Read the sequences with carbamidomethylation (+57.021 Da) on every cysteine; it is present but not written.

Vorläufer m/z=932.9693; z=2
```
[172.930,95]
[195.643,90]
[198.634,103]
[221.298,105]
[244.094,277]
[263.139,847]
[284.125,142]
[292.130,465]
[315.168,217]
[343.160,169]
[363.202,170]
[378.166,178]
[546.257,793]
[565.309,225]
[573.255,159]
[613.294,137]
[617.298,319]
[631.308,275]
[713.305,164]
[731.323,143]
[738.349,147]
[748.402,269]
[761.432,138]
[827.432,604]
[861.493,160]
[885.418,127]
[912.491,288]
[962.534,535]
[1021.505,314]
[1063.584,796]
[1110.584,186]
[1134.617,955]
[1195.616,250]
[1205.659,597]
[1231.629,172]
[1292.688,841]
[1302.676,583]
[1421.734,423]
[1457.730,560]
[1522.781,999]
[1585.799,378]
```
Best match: DAGVTESAATTIDMLLTR (secure, 99%)
Calculated mass: 1863.9248 Da
Precursor error: -0.4 ppm
Bond coverage: 10 of 17
From protein: Putative prophage phiRv2 integrase (FEAC_14020, A0A0D8FUE7)
Taxon: Ferrimicrobium acidiphilum
Order not shown by the fragments: D1-G3, D13-R18
Annotated peaks:
y14	1522.781
y10	1134.617
y12	1292.688
y9	1063.584
y11	1205.659
y8	962.534
y13	1421.734
b3	244.094
y6	748.402
a4	315.168
b4	343.160
b8-H2O	713.305
y7	861.493
b6	573.255
b8	731.323

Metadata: Species: Ferrimicrobium acidiphilum DSM 19497. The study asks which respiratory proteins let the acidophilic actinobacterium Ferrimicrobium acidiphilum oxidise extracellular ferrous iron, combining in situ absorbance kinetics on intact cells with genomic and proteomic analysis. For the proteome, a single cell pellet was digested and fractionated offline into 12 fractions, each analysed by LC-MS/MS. Recorded for this sample: strain: DSM 19497; material: cells. Digestion was done with trypsin. Spectra were recorded on Orbitrap Fusion using HCD fragmentation.